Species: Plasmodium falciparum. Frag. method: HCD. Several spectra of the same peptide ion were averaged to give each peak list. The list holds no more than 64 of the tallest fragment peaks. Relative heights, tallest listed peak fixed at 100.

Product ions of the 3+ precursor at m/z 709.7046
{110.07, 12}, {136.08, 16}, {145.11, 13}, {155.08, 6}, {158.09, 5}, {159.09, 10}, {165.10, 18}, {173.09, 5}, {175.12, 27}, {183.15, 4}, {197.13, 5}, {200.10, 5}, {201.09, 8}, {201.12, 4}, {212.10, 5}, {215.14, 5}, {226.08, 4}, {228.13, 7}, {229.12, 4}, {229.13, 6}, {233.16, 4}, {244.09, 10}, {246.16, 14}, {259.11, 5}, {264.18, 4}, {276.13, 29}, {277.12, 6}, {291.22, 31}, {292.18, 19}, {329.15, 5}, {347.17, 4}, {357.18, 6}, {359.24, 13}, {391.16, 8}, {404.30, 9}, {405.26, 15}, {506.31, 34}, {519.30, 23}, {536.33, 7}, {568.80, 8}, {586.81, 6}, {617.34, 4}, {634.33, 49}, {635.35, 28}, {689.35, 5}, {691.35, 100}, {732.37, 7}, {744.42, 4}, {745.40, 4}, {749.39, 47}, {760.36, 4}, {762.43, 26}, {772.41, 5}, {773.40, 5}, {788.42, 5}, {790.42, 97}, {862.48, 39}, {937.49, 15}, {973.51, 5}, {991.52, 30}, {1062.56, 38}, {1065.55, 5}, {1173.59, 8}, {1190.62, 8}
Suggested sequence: (itraq4)-FINDGVFQAELNEFLAR
Reliability: secure, 99%
Mods: an iTRAQ 4-plex tag on the N-terminus | Elemental formula: C95[13C]3H147N24[15N]O28 | Matched intensity: 82% | Backbone bonds with an ion: 16 of 16 | Stretches of unproven order: none
Annotated peaks:
intact tag: 145.11
y1-NH3: 158.09
int(AE-CO): 173.09
y1: 175.12
int(QA): 200.10
int(AE): 201.09
int(NE-H2O): 226.08
int(IN): 228.13
y2-NH3: 229.13
int(NE): 244.09
y2: 246.16
int(EF-H2O): 259.11
a1: 264.18
int(FQ): 276.13
int(EF): 277.12
b1: 292.18
int(QAE): 329.15
int(FQA): 347.17
int(ELN): 357.18
y3: 359.24
int(NEF): 391.16
b2: 405.26
y4: 506.31
b3: 519.30
y10-H2O^2: 586.81
y5-H2O: 617.34
b4: 634.33
y5: 635.35
b5: 691.35
y6-NH3: 732.37
y6: 749.39
a6: 762.43
b6-H2O: 772.41
b6-NH3: 773.40
b6: 790.42
y7: 862.48
b7: 937.49
y8-H2O: 973.51
y8: 991.52
y9: 1062.56
b8: 1065.55
y10-NH3: 1173.59
y10: 1190.62